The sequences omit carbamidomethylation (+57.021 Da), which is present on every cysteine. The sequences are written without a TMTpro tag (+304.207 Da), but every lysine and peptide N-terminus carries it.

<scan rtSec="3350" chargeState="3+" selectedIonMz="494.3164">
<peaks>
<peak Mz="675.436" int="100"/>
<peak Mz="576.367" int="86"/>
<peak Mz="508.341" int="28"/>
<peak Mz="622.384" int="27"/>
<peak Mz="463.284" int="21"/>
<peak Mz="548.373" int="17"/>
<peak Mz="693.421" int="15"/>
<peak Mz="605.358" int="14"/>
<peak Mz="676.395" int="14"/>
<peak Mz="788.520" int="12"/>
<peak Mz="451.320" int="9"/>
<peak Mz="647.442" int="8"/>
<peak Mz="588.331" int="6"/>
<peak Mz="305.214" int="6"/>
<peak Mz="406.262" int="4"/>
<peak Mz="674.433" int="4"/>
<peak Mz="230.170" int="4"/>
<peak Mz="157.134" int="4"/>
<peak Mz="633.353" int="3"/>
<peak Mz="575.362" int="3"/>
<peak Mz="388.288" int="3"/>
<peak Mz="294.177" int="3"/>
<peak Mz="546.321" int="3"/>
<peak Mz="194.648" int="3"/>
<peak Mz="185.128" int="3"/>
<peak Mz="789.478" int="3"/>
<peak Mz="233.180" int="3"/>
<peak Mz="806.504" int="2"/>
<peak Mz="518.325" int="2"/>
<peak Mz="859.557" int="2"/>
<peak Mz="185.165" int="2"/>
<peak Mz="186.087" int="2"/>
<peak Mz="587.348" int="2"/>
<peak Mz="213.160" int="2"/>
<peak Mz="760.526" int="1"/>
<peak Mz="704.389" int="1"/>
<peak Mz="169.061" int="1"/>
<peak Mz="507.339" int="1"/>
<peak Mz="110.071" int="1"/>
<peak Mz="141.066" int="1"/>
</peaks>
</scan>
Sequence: TGIVLANGK
Reliability: very high, 99%
Mods: only the fixed ones
Precursor error: +0.2 ppm
Share of listed intensity explained: 90%
Observed mass: 1479.927 Da
Residues the ladder does not order: none
Peak annotations:
  157.134 LA-CO internal
  185.128 LA internal
  185.165 IV-CO internal
  186.087 AN internal
  213.160 IV internal
  305.214 cleaved tag
  406.262 b1+
  451.320 y1+
  463.284 b2+
  508.341 y2+
  548.373 a3+
  576.367 b3+
  605.358 y3-NH3+
  622.384 y3+
  647.442 a4+
  675.436 b4+
  676.395 y4-NH3+
  693.421 y4+
  760.526 a5+
  788.520 b5+
  789.478 y5-NH3+
  806.504 y5+
  859.557 b6+

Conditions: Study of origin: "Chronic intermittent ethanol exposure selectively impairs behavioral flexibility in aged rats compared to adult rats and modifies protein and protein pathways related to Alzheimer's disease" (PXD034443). Sample species: Rattus norvegicus. Sample conditions: material: hippocampus; time: young adult (8 weeks old at start); tmt mix: ethanol gavage and water gavage rats; fraction: 14. The enzyme used for digestion was trypsin. Tandem mass spectra were obtained on Q Exactive HF.